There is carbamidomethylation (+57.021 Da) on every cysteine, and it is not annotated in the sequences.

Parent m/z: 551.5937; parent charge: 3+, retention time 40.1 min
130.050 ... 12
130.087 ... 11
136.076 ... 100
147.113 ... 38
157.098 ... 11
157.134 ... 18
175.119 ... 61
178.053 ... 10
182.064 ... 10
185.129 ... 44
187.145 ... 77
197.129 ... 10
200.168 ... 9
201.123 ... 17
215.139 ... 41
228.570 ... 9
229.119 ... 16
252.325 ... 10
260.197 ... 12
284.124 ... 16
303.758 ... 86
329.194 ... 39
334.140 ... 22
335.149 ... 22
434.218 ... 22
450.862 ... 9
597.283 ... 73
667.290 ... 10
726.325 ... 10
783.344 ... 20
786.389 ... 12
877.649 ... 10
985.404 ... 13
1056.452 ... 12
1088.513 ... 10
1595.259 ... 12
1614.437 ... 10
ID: LAEVSPADSGEYVCR
Est. probability: 99%
Next best: -
Formula: C69H109N19O26S
Intensity explained: 48%
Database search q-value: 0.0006
Protein: Basement membrane-specific heparan sulfate proteoglycan core protein (HSPG2, F7DMY7)
Neutral mass: 1651.759 Da
What each peak is: 175.119 y1, 335.149 y2, 434.218 y3, 597.283 y4, 726.325 y5, 783.344 y6, 985.404 y8, 1056.452 y9, 185.129 b2, 157.134 a2, 201.123 internal EV-28, 229.119 internal EV, 284.124 internal PAD, 136.076 immonium Y

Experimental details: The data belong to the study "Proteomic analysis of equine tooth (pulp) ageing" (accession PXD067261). Derived from Equus caballus. Experimental condition: material: dental pulp of cheek tooth; extract: guanidine hydrochloride extract. Protease: trypsin. MS/MS acquired on Q Exactive HF.